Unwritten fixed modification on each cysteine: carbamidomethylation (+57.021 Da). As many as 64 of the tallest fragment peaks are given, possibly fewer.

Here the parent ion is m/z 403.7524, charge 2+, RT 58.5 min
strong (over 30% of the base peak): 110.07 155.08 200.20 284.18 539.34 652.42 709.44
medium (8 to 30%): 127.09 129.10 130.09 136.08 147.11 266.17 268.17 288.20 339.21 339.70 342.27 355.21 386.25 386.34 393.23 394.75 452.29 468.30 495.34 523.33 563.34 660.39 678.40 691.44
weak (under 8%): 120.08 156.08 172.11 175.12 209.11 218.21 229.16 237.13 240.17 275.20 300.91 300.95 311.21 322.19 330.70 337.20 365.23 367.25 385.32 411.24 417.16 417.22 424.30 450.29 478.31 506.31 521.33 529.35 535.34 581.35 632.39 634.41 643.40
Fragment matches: y1 +K (147.11); y2 +H (284.18); y3 +A (355.21); y4 +L (468.30); y5 +A (539.34); y6 +L (652.42); y7 +G (709.44); b2 +PG (155.08); b3 +L (268.17); b4 +A (339.21); b5 +L (452.29); b6 +A (523.33); b7 +H (660.39); b7^2+ (330.70); y1-18 (129.10); y1-17 (130.09); y2-18 (266.17); y3-18 (337.20); y4-18 (450.29); a2 (127.09); a3 (240.17); a4 (311.21); a5 (424.30); a6 (495.34); a7 (632.39); prec-18^2+ (394.75); AH internal (209.11); LAH internal (322.19); ALAH internal (393.23); imm(H) (110.07)
Putative peptide: PGLALAHK [confident]
Molecular formula: C37H63N11O9; Calculated monoisotopic mass: 805.4810 Da; Precursor error: +11.4 ppm; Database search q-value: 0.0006; Cleavage: one end was not made by the enzyme

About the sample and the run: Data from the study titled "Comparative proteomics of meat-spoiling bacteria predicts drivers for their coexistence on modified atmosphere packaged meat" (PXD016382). Proteins were subjected to digestion with trypsin. Recorded with HCD fragmentation (instrument: Q Exactive HF-X).